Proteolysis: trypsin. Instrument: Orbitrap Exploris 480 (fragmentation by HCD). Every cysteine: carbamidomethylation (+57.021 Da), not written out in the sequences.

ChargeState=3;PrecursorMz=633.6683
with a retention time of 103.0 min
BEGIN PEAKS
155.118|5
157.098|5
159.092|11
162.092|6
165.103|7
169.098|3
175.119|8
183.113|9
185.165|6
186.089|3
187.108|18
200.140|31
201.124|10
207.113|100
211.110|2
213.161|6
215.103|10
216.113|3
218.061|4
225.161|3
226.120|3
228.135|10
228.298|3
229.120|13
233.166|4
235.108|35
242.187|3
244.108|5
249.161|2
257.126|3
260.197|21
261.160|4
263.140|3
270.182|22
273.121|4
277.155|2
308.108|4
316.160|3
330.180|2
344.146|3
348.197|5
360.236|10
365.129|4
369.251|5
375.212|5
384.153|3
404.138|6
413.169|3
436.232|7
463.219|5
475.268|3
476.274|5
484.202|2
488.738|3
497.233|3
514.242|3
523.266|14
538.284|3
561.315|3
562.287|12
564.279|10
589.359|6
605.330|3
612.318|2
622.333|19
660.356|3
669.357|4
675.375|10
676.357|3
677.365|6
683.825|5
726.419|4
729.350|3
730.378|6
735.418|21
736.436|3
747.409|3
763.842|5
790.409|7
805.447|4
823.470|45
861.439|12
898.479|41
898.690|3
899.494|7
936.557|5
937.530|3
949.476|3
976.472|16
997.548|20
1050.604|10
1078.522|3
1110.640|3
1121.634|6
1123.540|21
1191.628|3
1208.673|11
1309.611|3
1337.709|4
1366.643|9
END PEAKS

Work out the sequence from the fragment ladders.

The 3+ precursor at m/z 633.6683 corresponds to a neutral mass of 1897.983 Da.

In the y series, reading runs from the C-terminus and begins at water plus a proton (19.018):
y2 260.197: +241.179 = tentatively K + L/I, order unknown
y4 476.274: +216.077 = tentatively D + T, or E + S, order unknown
y5 589.359: +113.085 = L/I
y6 726.419: +137.060 = H
y7 823.470: +97.051 = P
y8 936.557: +113.087 = L/I
y9 1050.604: +114.047 = N
y10 1121.634: +71.030 = A
y11 1208.673: +87.039 = S
y12 1337.709: +129.036 = E
Going from the last y ion to the whole peptide (MH+): 561.28 = a gap (residues unknown)

b series (read from the N-terminus; start 1.007, a proton):
b2 235.108: +234.101 = tentatively A + Y, or F + S, or H + P, order unknown
b3 348.197: +113.089 = L/I
b4 463.219: +115.022 = D
b5 562.287: +99.068 = V

That gives [gap 234.101]LDVESANLPHL[gap 216.077][gap 241.179]; these steps do not settle the rest. Mass does not tell L from I, so L stands for either.

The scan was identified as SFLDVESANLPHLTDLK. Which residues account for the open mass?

The gap of 234.101 is SF, calculated 234.100.
The gap of 216.077 is TD, calculated 216.075.
The gap of 241.179 is LK, calculated 241.179.
Whole peptide: calculated 1897.979 Da, measured 1897.983.

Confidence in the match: 99%
Assignments: a2 at 207.113, y7 at 823.470, b2 at 235.108, y2 at 260.197, b5 at 562.287, y11 at 1208.673, PHLTD internal at 564.279, y9 at 1050.604, y5 at 589.359, PHLTDL internal at 677.365, y10 at 1121.634, y4 at 476.274, b4 at 463.219, b3 at 348.197, y8 at 936.557, y6 at 726.419, y12 at 1337.709, y7-H2O at 805.447, SAN internal at 273.121, y12++ at 669.357, DVE internal at 344.146, y2-H2O at 242.187, y10++ at 561.315, y12-H2O++ at 660.356, y11-NH3 at 1191.628, b3-H2O at 330.180
Another precursor seems to contribute: NLFCGWFDADLSDKGR [z=3] - y1 at 175.119, b2 at 228.135, y3 at 360.236, y7 at 790.409, y8 at 861.439, y9 at 976.472, y10 at 1123.540, y12 at 1366.643